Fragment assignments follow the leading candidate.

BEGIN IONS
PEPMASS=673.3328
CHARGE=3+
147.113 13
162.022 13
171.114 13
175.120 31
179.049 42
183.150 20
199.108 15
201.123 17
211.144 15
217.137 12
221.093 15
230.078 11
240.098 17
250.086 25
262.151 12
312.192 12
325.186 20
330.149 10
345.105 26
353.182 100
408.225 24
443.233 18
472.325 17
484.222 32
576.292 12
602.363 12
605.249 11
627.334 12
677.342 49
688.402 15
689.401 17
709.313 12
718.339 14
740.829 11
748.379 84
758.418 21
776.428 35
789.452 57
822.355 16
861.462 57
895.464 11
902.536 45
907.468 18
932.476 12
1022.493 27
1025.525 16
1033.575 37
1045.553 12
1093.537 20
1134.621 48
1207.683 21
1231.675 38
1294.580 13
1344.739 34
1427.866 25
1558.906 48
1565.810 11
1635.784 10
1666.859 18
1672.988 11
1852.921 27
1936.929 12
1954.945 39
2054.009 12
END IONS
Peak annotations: y1 +R = 175.120, y2 +S = 262.151, y5 +NIL = 602.363, y6 +S = 689.401, y7 +S = 776.428, y8 +M = 907.468, y9 +D = 1022.493, y10 +A = 1093.537, y7-H2O = 758.418, b8-H2O = 709.313
Proposed peptides: {"EDGTGGPIVVADMSSNILSR": "fairly high"}
Modified residues: none | Formula: C83H140N24O32S | Error: -1.0 ppm | Intensity explained: 13% | Bonds covered: 8 of 19 | Protein match: phosphoserine transaminase (SMACR_04494, A0A8S9A163) | Residues: 214-233 | Species: Sordaria macrospora | Neutral mass: 2016.977 Da | Residues whose order the peaks leave open: E1-V10, N16-L18

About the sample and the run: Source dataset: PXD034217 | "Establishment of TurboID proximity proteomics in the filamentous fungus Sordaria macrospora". Material from Sordaria macrospora was analysed. The sample: material: mycelium; medium: Sordaria Westergaard's medium with 50 nM biotin and 40 mg/L arginine; time: 4 days growth; treatment: biotin boost 10 µM, 30 min; extract: biotin affinity purification (Strep-Tactin). Proteolysis: trypsin. The spectra were recorded on Q Exactive HF. The software merged each recognised isotope cluster into one peak at charge 1.